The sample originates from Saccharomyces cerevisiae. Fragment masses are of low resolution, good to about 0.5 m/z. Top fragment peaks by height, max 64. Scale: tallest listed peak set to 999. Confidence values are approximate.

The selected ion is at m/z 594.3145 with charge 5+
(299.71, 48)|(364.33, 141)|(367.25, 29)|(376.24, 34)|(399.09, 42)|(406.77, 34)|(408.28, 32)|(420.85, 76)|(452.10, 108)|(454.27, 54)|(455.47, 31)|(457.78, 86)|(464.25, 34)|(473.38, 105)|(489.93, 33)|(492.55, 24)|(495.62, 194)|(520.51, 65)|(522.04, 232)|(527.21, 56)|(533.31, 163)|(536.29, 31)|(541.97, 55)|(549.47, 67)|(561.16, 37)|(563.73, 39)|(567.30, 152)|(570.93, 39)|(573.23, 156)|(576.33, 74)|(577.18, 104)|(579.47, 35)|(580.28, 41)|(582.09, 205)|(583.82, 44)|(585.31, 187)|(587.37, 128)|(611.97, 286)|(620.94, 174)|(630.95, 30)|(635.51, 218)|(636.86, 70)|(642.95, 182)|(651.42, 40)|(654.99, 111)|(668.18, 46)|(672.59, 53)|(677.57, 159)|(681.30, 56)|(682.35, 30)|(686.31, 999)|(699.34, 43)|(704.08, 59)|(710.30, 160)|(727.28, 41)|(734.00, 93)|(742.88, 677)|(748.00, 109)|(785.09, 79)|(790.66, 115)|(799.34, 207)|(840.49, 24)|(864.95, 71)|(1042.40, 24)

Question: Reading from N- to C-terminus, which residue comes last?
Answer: Arginine [R].

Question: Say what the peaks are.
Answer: 454.27 y4, 567.30 y5, 635.51 y9++, 495.62 y11+++, 533.31 y12+++, 642.95 y15+++, 748.00 y18+++, 367.25 b1, 527.21 b2, 727.28 b4, 364.33 b4++, 840.49 b5, 1042.40 b7, 522.04 b7++, 620.94 b9++, 686.31 b10++, 580.28 b3-H2O, 710.30 y17+++ or b4-NH3, 742.88 b11++ or y11++, 799.34 b12++ or y12++

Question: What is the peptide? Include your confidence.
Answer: (tmt)-HC(cam)AEISDPTMLLTTEK(tmt)DLAHAR
Confidence: 0.99

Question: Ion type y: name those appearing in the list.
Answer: y4, y5, y9, y11, y12, y15 and y18.

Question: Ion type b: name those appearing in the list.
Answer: b1, b2, b4, b5, b7, b9 and b10.

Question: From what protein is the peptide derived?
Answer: Sideroflexin FSF1 (FSF1, Q12029), residues 27 to 48.